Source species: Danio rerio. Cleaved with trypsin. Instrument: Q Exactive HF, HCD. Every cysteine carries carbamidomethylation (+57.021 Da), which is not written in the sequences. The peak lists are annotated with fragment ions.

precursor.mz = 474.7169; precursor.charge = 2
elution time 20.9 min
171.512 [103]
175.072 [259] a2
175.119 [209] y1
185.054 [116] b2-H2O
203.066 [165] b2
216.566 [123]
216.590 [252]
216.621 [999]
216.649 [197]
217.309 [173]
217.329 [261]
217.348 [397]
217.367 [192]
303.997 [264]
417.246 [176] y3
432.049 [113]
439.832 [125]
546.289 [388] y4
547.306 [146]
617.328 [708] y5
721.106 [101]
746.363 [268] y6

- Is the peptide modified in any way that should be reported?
  Nope.

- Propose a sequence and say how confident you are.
  DSEAELER (prob. 99%)

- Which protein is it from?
  Septin (septin15, A0A8M9PMV4), residues 403 to 410.

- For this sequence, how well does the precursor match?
  Since the calculated m/z is 474.7171, the error works out to -0.4 ppm.

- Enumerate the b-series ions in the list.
  b2.